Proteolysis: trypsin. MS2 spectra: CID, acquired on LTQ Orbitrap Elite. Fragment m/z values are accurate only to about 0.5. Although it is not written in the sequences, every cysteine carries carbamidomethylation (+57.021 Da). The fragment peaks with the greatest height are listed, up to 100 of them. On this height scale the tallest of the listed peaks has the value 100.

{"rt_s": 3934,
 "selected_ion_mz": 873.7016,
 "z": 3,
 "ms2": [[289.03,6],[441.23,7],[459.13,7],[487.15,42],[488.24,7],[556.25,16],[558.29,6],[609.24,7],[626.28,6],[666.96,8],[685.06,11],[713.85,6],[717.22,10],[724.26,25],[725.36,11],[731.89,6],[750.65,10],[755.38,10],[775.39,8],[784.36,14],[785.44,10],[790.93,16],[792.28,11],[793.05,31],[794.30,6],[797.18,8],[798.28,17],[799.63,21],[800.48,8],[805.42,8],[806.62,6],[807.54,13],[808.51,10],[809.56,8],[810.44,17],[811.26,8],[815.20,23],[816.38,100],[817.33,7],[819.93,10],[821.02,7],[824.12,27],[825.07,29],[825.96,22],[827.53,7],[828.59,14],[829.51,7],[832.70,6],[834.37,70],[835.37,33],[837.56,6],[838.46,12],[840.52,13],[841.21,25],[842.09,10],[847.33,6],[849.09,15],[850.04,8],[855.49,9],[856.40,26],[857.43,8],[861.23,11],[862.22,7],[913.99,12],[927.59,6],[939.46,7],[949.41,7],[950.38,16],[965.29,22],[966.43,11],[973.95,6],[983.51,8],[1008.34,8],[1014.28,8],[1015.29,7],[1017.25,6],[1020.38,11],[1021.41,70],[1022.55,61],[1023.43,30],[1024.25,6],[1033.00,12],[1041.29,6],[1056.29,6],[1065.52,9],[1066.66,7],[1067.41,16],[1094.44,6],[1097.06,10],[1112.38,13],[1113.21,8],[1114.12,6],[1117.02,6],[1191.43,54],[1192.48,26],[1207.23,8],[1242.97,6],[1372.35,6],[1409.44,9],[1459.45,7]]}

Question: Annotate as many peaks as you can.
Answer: y6 487.15, y6 13C 488.24, b5 556.25, y7 558.29, b7 724.26, b7 13C 725.36, y9 784.36, parent-H3PO4(3+) 841.21, b9 950.38, y10 965.29, y10 13C 966.43, b10 1021.41, y11 1094.44, y12 1191.43, y12 13C 1192.48, y13 1372.35

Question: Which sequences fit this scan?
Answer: LSPEEPAPEAPET[+79.9663]PET[+79.9663]PEAPGGSAV
Reliability: very high, 99%

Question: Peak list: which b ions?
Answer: b5, b7, b9 and b10.

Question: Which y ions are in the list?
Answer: y6, y7, y9, y10, y11, y12 and y13.

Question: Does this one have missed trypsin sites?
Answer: Zero.

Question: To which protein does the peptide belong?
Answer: TSC22 domain family protein 3 (Tsc22d3, Q9Z2S7), residues 113 to 137.